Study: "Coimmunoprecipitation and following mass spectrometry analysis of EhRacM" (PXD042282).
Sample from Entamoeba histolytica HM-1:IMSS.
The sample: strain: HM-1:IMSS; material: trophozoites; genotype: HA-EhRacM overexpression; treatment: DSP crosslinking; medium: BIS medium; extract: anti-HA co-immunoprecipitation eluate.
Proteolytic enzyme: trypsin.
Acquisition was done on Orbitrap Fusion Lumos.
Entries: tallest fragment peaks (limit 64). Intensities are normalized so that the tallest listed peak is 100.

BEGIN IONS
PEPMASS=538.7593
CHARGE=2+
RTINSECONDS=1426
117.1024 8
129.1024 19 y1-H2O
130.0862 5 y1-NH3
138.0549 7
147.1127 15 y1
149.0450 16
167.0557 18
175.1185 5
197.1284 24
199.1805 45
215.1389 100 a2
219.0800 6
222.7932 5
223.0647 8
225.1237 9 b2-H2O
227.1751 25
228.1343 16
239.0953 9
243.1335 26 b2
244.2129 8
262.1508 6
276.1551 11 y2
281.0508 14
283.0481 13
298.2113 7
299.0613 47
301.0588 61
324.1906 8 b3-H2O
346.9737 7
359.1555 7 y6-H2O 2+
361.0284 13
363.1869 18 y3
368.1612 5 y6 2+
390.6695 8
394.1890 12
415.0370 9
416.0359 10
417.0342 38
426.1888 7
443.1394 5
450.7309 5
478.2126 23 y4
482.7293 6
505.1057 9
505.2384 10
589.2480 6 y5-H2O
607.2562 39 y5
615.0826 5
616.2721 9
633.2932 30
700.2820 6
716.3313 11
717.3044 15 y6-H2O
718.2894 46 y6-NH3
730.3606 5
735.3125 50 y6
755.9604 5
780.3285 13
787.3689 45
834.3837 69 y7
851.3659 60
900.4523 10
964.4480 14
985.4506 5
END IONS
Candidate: EIVQEDSEK, confident, 99%
Modifications: none | Error: +0.7 ppm | Bond coverage: 7 of 8 | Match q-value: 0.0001 | Protein: PCI domain containing protein (EHI_174890, C4LZL4) | Species: Entamoeba histolytica | Order not fixed by the main ion series: E1-I2